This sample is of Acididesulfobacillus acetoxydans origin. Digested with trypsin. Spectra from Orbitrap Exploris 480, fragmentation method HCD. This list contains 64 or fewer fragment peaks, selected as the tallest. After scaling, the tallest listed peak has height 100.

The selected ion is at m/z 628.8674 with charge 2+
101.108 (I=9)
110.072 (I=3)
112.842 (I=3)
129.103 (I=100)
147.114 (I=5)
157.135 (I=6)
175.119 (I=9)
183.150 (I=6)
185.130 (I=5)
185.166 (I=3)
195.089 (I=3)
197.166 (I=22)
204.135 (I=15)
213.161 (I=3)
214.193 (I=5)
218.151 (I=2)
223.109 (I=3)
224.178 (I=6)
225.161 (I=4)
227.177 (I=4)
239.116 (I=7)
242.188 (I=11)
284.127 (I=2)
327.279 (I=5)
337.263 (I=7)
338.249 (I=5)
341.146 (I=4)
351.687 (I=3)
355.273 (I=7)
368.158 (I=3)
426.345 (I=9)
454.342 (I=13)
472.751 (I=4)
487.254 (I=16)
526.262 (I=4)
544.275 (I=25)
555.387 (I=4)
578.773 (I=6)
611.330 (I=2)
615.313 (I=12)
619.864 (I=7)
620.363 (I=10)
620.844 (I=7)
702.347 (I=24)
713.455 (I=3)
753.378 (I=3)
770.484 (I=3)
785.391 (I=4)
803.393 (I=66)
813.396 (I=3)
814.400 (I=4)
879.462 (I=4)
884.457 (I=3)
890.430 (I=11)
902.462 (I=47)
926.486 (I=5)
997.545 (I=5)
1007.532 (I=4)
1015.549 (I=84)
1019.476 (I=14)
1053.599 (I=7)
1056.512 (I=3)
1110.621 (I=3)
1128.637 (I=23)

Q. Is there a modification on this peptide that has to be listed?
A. Negative.

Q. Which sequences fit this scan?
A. KILVTSAGPGEGK, firm, 99%

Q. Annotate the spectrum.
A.
101.108 a1+
129.103 y1-H2O+
147.114 y1+
185.166 internal LV-CO
204.135 y2+
213.161 internal LV
214.193 a2+
224.178 b2-H2O+
225.161 b2-NH3+
227.177 internal IL
242.188 b2+
284.127 internal PGE
327.279 a3+
337.263 b3-H2O+
338.249 b3-NH3+
341.146 internal GPGE
355.273 b3+
426.345 a4+
454.342 b4+
487.254 y5+
526.262 y6-H2O+
544.275 y6+
555.387 b5+
615.313 y7+
619.864 precursor-H2O++
620.363 precursor-H2O++ iso1
702.347 y8+
713.455 b7+
770.484 b8+
785.391 y9-H2O+
803.393 y9+
884.457 y10-H2O+
902.462 y10+
997.545 y11-H2O+
1015.549 y11+
1053.599 b11+
1110.621 b12+
1128.637 y12+
Probably co-isolated: THEHNLGMYR (2+, m/z 629.30): y1+ 175.119, b2+ 239.116, b3+ 368.158, y6+ 753.378, y7+ 890.430, y8+ 1019.476